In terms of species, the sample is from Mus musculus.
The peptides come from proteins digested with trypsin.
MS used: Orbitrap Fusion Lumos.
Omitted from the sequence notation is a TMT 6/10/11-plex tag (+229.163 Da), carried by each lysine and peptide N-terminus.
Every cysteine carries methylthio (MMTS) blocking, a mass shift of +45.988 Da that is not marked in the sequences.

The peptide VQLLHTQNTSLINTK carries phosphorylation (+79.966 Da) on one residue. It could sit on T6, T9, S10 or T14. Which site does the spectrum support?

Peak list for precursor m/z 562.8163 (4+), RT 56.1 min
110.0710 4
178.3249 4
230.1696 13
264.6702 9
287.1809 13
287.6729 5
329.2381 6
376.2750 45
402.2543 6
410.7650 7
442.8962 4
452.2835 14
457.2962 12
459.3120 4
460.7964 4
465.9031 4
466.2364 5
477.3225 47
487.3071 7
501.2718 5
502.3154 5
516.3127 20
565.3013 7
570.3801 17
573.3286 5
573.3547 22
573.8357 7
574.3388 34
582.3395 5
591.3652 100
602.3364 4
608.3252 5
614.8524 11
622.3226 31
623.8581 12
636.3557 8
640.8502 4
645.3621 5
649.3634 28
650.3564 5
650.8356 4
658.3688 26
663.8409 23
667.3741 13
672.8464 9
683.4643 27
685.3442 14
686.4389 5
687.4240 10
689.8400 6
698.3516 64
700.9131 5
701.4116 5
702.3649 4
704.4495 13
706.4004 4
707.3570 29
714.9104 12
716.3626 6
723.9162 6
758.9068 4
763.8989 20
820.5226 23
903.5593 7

On the basis of b_6 2+ at 501.2718, b_7 2+ at 565.3013 and b_8 2+ at 622.3226, the site that fits is T6, not T9. Compatible with b_7 2+ at 565.3013, b_8 2+ at 622.3226 and b_9 2+ at 672.8464: T6. Not compatible: S10. A modification at T6 accounts for y_2 at 477.3225, y_3 at 591.3652 and b_8 2+ at 622.3226, whereas one at T14 does not. The location is T6: VQLLHT(+79.97)QNTSLINTK.

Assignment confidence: secure
Annotation: 591.3652 (y_3), 477.3225 (y_2), 376.2750 (y_1), 574.3388 (y_3-NH3), 622.3226 (b_8 2+), 707.3570 (b_10-H2O 2+), 683.4643 (b_4), 820.5226 (b_5), 663.8409 (b_9-H2O 2+), 573.3547 (y_3-H2O), 763.8989 (b_11-H2O 2+), 516.3127 (b_7-H3PO4 2+), 570.3801 (b_3), 452.2835 (b_6-H3PO4 2+), 704.4495 (y_4), 230.1696 (intact tag), 667.3741 (b_10-H3PO4 2+), 287.1809 (y_3-H2O 2+), 623.8581 (b_9-H3PO4 2+), 457.2962 (b_2), 687.4240 (y_4-NH3), 672.8464 (b_9 2+), 410.7650 (b_5 2+), 903.5593 (b_6-H3PO4), 565.3013 (b_7 2+), 723.9162 (b_11-H3PO4 2+), 329.2381 (b_1), 402.2543 (b_5-NH3 2+), 716.3626 (b_10 2+), 573.3286 (b_8-H3PO4 2+), 501.2718 (b_6 2+), 287.6729 (y_3-NH3 2+), 686.4389 (y_4-H2O), 459.3120 (y_2-H2O), 110.0710 (imm H)